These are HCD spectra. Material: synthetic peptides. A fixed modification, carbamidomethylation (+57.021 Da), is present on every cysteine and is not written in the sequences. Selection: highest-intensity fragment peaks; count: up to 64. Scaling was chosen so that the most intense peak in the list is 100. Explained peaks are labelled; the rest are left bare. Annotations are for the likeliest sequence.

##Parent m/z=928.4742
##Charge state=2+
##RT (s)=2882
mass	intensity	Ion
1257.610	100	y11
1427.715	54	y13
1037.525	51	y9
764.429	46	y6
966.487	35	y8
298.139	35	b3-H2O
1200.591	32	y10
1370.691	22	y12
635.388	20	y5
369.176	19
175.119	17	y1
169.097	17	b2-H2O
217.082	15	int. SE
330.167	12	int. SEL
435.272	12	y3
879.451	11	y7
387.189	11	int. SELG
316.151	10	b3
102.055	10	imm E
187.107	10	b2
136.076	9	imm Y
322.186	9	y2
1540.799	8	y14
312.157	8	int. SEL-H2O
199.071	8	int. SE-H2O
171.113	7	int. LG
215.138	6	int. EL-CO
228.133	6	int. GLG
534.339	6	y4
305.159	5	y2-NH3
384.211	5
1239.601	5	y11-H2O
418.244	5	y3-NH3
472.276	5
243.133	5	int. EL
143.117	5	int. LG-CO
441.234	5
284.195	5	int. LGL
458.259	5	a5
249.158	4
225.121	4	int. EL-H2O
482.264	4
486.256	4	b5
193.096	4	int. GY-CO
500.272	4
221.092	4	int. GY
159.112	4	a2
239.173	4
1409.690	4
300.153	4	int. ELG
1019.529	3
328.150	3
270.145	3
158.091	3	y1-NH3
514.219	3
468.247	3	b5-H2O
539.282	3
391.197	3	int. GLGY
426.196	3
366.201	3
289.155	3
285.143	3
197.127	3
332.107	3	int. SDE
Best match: VSELGLGYASDETVLFR
Posterior probability: 99%
Modifications: none; Matched intensity: 89%; Measured neutral mass: 1854.934 Da; Residues whose order the peaks leave open: V1-S2